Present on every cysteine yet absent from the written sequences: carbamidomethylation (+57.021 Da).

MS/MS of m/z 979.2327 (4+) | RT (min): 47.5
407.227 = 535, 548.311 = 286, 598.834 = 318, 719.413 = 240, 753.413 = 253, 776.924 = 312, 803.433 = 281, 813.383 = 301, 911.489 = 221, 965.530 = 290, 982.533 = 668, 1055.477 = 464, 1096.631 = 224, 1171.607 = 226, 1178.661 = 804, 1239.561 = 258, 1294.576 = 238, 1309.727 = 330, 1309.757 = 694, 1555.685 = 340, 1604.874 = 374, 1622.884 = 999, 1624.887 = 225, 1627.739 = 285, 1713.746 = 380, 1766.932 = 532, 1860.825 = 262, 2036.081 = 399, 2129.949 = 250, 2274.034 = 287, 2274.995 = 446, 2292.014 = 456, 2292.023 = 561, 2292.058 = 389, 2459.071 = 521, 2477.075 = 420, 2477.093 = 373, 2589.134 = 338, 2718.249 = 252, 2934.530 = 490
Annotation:
1622.884,b16
1178.661,b12-H2O
1309.757,b13
982.533,b10
407.227,y3
1766.932,b18
2459.071,y23-H2O
1055.477,y8
2292.014,y21
2274.995,y21-NH3
2036.081,b21-H2O
1713.746,y15
1604.874,b16-H2O
2477.093,y23
1555.685,y13
598.834,b12 2+
813.383,y6
2274.034,y21-H2O
548.311,b11 2+
803.433,b16-NH3 2+
1860.825,y16
753.413,b7
2718.249,y25
2129.949,y19-H2O
719.413,b14 2+
1294.576,y24-NH3 2+
1171.607,b24-NH3 2+
911.489,b9
Match: GRPLTDIGTALTLQNAGSSVTFGTNGNNTNQYNEPYK [highly likely, 90%]
Modifications: none
Elemental formula: C167H261N49O60
Mass error: +3.5 ppm
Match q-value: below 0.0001
Protein match: T9SS C-terminal target domain-containing protein (D1632_04700, A0A3M7LCL1)
Observed mass: 3912.902 Da
Order not shown by the fragments: G1-I7, G8-T9, N15-A16, G17-S18, S19-T21, G23-T24, N25-T29, N30-Q31, Y32-E34, P35-K37

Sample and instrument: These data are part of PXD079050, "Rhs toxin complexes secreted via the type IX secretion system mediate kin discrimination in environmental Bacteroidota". In terms of species, the sample is from Chryseobacterium nematophagum. Sample conditions: material: culture supernatant (secreted proteins); genotype: wild type; time: overnight culture; extract: TCA precipitation. Protease for the digest: trypsin. Instrument = timsTOF HT.